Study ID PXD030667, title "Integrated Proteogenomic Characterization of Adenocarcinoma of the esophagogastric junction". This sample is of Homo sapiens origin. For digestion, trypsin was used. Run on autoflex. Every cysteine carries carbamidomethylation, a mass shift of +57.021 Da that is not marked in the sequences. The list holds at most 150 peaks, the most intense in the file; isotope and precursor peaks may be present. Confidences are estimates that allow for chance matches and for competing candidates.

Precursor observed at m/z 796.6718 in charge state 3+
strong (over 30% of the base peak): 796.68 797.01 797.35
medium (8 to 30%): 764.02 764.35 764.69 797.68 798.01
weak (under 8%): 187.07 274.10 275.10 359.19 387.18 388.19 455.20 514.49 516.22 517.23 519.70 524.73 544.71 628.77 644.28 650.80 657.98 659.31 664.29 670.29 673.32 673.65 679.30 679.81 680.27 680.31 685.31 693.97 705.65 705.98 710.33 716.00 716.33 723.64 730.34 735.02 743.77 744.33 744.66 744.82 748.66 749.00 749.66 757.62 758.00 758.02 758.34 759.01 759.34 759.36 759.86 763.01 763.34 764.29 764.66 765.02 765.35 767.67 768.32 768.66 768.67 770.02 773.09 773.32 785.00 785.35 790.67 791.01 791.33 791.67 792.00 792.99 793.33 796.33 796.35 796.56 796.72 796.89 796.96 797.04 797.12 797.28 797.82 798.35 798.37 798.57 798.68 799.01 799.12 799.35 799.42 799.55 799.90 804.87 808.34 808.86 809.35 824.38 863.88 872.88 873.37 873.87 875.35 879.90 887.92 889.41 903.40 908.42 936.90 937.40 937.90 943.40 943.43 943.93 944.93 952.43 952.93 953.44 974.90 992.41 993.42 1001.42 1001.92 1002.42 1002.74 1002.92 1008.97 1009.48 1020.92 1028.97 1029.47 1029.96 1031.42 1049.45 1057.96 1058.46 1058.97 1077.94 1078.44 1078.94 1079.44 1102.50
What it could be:
1. SGELEQEEERLS(+79.97)KEWEDSK (prob. 99%)
Mods: phosphorylation on S12
Precursor mass error: -9.6 ppm
Intensity explained: 42%
Bonds covered: 12 of 18
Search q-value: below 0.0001
Protein: Chromogranin-A (CHGA, P10645)
Residues: 322-340
Organism: Homo sapiens
Measured neutral mass: 2386.994 Da
Assigned peaks:
187.07 → internal-GE
274.10 → b3
359.19 → a4
387.18 → b4
388.19 → b4+i
516.22 → b5
517.23 → b5+i
544.71 → y8(2+)
644.28 → b6
650.80 → b11(2+)
664.29 → y5
670.29 → y10-18(2+)
679.30 → y10(2+)
685.31 → b12-98(2+)
705.65 → y16(3+)
748.66 → y17(3+)
749.00 → y17(3+)+i
759.36 → y12-98(2+)
759.86 → y12-98(2+)+i
764.02 → precursor-98(3+)
764.35 → precursor-98(3+)+i
764.69 → precursor-98(3+)+2i
765.02 → precursor-98(3+)+3i
767.67 → y18(3+)
773.32 → b7
790.67 → precursor-18(3+)
791.01 → precursor-17(3+)
791.33 → precursor-17(3+)+i
791.67 → precursor-17(3+)+2i
793.33 → y6
796.68 → precursor(3+)
808.34 → y12(2+)
863.88 → y13-18(2+)
872.88 → y13(2+)
887.92 → y14-98(2+)
903.40 → y7-18
936.90 → y14(2+)
937.40 → y14(2+)+i
952.43 → y15-98(2+)
952.93 → y15-98(2+)+i
992.41 → y15-18(2+)
1001.42 → y15(2+)
1001.92 → y15(2+)+i
1002.42 → y15(2+)+2i
1002.92 → y15(2+)+3i
1008.97 → y16-98(2+)
1028.97 → b17-98(2+)
1029.47 → b17-98(2+)+i
1031.42 → b9
1049.45 → y16-17(2+)
1057.96 → y16(2+)
1077.94 → b17(2+)
1078.44 → b17(2+)+i
1078.94 → b17(2+)+2i
1079.44 → b17(2+)+3i